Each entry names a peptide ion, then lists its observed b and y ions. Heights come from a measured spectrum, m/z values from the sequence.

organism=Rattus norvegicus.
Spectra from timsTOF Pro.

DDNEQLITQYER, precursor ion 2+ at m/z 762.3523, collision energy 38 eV
467.22;37 "y3"
474.15;8 "b4"
595.28;21 "y4"
602.21;25 "b5"
696.33;100 "y5"
715.29;32 "b6"
809.42;28 "y6"
828.37;23 "b7"
922.50;34 "y7"
929.42;25 "b8"
1050.56;23 "y8"
1179.60;4 "y9"

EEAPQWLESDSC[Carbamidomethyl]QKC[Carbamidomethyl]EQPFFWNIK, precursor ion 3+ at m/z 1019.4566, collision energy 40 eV
259.09;61 "b2"
330.13;75 "b3"
374.24;82 "y3"
540.29;96 "y8^2"
555.24;59 "b5"
560.32;26 "y4"
741.32;27 "b6"
854.40;80 "b7"
892.92;95 "y13^2"
951.51;100 "y7"
983.45;66 "b8"
1037.46;100 "y16^2"
1053.43;86 "b17^2"
1070.48;78 "b9"
1101.98;65 "y17^2"
1158.52;95 "y18^2"
1208.61;56 "y9"
1251.56;85 "y19^2"
1364.12;62 "y21^2"
1368.64;39 "y10"
1399.64;80 "y22^2"

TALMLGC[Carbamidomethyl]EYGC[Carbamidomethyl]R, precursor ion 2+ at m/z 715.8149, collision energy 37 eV
286.18;86 "b3"
392.17;55 "y3"
417.22;48 "b4"
530.30;62 "b5"
555.23;89 "y4"
684.28;40 "y5"
844.31;38 "y6"
901.33;100 "y7"
1014.41;75 "y8"
1145.45;56 "y9"

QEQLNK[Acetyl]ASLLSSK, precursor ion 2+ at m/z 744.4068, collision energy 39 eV
234.14;31 "y2"
258.11;18 "b2"
321.18;26 "y3"
386.17;45 "b3"
434.26;60 "y4"
499.25;19 "b4"
547.34;20 "y5"
613.29;33 "b5"
634.38;28 "y6"
705.41;100 "y7"
783.40;7 "b6"
854.44;23 "b7"
875.52;16 "y8"
989.56;52 "y9"
1102.65;31 "y10"
1167.64;18 "b10"
1230.71;15 "y11"
1254.67;14 "b11"

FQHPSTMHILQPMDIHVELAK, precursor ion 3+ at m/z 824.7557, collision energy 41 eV
276.13;37 "b2"
331.23;40 "y3"
413.19;100 "b3"
483.72;65 "b8^2"
576.81;66 "y10^2"
596.80;20 "b10^2"
660.83;68 "b11^2"
698.33;7 "b6"
809.49;8 "y7"
832.39;47 "b14^2"
924.51;35 "y8"
938.49;21 "y16^2"
966.43;7 "b8"
1007.00;32 "b17^2"
1030.54;83 "y18^2"
1055.56;49 "y9"
1099.07;25 "y19^2"
1152.61;28 "y10"
1320.65;11 "b11"
1393.75;33 "y12"

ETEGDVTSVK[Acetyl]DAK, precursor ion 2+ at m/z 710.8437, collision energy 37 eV
218.15;44 "y2"
333.18;28 "y3"
360.14;28 "b3"
417.16;18 "b4"
503.28;29 "y4"
532.19;70 "b5"
602.35;25 "y5"
631.26;37 "b6"
689.38;32 "y6"
732.30;32 "b7"
790.43;100 "y7"
889.50;56 "y8"
1004.53;37 "y9"
1061.55;36 "y10"
1190.59;6 "y11"

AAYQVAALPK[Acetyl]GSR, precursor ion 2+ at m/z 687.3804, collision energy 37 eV
306.14;12 "b3"
319.17;7 "y3"
434.20;26 "b4"
489.28;3 "y4"
533.27;17 "b5"
586.33;60 "y5"
604.31;16 "b6"
675.35;13 "b7"
699.41;37 "y6"
770.45;46 "y7"
788.43;7 "b8"
841.49;100 "y8"
885.48;2 "b9"
940.56;46 "y9"
1055.59;2 "b10"
1068.62;8 "y10"
1112.61;1 "b11"
1231.68;1 "y11"
1302.72;1 "y12"

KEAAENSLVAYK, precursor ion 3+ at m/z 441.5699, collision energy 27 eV
240.64;100 "y4^2"
310.18;46 "y2"
381.21;42 "y3"
400.22;33 "b4"
480.28;42 "y4"
529.26;44 "b5"
593.37;52 "y5"
643.30;31 "b6"
680.40;59 "y6"
730.34;60 "b7"
843.42;15 "b8"

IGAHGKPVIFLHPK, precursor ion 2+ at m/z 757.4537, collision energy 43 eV
244.17;48 "y2"
379.21;29 "b4"
436.23;48 "b5"
564.33;100 "b6"
641.38;39 "y5"
661.38;60 "b7"
754.46;35 "y6"
873.53;56 "b9"
950.58;58 "y8"
1020.60;39 "b10"
1133.68;58 "b11"
1135.70;20 "y10"
1270.74;37 "b12"
1272.76;25 "y11"

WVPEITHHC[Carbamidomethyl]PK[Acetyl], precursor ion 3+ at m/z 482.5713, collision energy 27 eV
286.15;44 "b2"
286.18;52 "y2"
446.21;45 "y3"
467.73;41 "y7^2"
532.25;35 "y8^2"
580.77;15 "b9^2"
580.78;100 "y9^2"
583.27;24 "y4"
629.30;35 "b10^2"
630.31;27 "y10^2"
720.32;34 "y5"
821.37;36 "y6"
934.46;32 "y7"
1063.50;23 "y8"

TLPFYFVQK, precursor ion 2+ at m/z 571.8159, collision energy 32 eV
215.14;100 "b2"
374.24;44 "y3"
521.31;44 "y4"
684.37;45 "y5"
831.44;30 "y6"
928.49;85 "y7"

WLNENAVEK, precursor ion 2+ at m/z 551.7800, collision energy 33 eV
276.16;4 "y2"
300.17;6 "b2"
375.22;10 "y3"
414.21;3 "b3"
446.26;5 "y4"
543.26;3 "b4"
560.30;9 "y5"
657.30;4 "b5"
689.35;15 "y6"
728.34;4 "b6"
803.39;100 "y7"
827.40;4 "b7"
916.47;26 "y8"

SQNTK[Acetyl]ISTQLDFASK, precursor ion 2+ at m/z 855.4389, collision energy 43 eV
216.10;21 "b2"
234.14;32 "y2"
305.18;8 "y3"
330.14;25 "b3"
431.19;27 "b4"
452.25;49 "y4"
567.28;27 "y5"
601.29;59 "b5"
680.36;50 "y6"
714.38;44 "b6"
801.41;16 "b7"
808.42;28 "y7"
902.46;22 "b8"
909.47;19 "y8"
996.50;100 "y9"
1030.52;3 "b9"
1109.58;28 "y10"
1143.60;6 "b10"
1279.69;29 "y11"
1380.74;11 "y12"
1405.70;6 "b12"
1476.73;17 "b13"
1494.78;14 "y13"

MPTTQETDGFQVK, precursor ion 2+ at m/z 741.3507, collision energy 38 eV
330.15;100 "b3"
374.24;86 "y3"
431.20;99 "b4"
559.25;37 "b5"
578.33;48 "y5"
693.36;37 "y6"
789.34;31 "b7"
794.40;48 "y7"
923.45;51 "y8"
961.39;68 "b9"
1051.51;51 "y9"
1152.55;26 "y10"
1253.60;57 "y11"